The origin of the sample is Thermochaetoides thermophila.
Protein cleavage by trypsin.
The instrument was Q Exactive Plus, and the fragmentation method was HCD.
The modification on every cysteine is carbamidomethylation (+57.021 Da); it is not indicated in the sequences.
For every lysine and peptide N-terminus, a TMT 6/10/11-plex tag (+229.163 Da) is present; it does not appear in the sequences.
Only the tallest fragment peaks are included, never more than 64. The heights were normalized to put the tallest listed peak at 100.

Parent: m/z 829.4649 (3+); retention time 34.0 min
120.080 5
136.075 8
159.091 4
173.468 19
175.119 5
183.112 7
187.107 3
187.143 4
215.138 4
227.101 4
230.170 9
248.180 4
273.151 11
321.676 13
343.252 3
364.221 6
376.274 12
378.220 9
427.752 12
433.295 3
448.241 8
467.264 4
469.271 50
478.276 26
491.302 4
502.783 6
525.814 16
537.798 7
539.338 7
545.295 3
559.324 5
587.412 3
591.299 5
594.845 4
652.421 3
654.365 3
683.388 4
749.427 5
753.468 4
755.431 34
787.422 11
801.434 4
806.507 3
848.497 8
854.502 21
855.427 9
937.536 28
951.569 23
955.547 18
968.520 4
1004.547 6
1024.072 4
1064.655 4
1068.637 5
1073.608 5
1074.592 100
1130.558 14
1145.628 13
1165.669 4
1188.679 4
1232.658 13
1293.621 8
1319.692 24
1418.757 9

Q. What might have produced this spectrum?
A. {"M[Oxidation]APPLVTLVSSAPEVQYVALR": 0.99}

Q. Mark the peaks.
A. {"y_1": 175.119, "y_6": 749.427, "y_7": 848.497, "y_9": 1074.592, "y_9^2": 537.798, "y_10": 1145.628, "y_11": 1232.658, "y_12": 1319.692, "y_13": 1418.757, "b_2": 448.241, "b_3": 545.295, "b_5": 755.431, "b_6": 854.502, "b_7": 955.547, "b_8": 1068.637, "b_7-H2O": 937.536, "int VS": 187.107, "int TL-CO": 187.143, "int TL": 215.138, "int PE": 227.101, "imm(Y)": 136.075, "whole tag": 230.170}

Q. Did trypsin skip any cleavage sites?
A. No, none.

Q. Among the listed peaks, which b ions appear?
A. b2, b3, b5, b6, b7 and b8.